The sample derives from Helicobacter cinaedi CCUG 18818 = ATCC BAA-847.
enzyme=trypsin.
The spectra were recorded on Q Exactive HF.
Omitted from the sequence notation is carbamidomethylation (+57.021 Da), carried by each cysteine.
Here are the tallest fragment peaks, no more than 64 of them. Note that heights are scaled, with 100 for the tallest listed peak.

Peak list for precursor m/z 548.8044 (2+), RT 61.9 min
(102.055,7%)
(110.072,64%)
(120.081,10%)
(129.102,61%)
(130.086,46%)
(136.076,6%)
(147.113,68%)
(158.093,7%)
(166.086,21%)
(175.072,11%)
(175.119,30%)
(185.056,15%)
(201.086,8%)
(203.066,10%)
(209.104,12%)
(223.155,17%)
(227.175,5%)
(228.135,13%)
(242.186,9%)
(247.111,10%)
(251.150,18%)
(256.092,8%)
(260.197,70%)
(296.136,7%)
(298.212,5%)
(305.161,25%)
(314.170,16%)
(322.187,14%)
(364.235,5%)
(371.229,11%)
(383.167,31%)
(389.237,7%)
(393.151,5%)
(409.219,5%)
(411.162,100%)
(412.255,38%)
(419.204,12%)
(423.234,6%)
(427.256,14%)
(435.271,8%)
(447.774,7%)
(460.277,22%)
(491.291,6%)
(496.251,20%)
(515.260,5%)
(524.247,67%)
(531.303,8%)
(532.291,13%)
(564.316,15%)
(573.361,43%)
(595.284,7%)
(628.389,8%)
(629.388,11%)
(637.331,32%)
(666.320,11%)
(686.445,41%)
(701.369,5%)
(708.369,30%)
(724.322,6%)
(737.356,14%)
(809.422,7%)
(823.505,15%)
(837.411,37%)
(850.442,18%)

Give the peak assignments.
{"147.11": "y1", "260.20": "y2", "389.24": "y3", "460.28": "y4", "573.36": "y5", "686.45": "y6", "823.51": "y7", "412.26": "y7++", "447.77": "y8++", "491.29": "y9++", "203.07": "b2", "411.16": "b4", "524.25": "b5", "637.33": "b6", "708.37": "b7", "837.41": "b8", "419.20": "b8++", "129.10": "y1-H2O", "130.09": "y1-NH3", "242.19": "y2-H2O", "371.23": "y3-H2O", "185.06": "b2-H2O", "256.09": "b3-H2O", "393.15": "b4-H2O", "175.07": "a2", "383.17": "a4", "496.25": "a5", "201.09": "AE internal", "209.10": "AH internal", "223.16": "HI-CO internal", "227.18": "II internal", "251.15": "HI internal", "296.14": "SAH internal", "298.21": "IIA internal", "314.17": "IAE internal", "322.19": "AHI internal", "364.24": "HII internal", "409.22": "SAHI internal", "427.26": "IIAE internal", "435.27": "AHII internal", "102.06": "E immonium", "110.07": "H immonium"}

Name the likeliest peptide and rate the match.
DSAHIIAELK (almost certain)

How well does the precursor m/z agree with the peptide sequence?
A theoretical m/z of 548.8035 puts the error at +1.7 ppm.

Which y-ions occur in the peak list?
y1, y2, y3, y4, y5, y6, y7, y8 and y9.

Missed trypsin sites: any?
The peptide contains none.

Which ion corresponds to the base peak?
The m/z 411.162 peak is b4, meaning the first 4 residues (DSAH), charge 1+.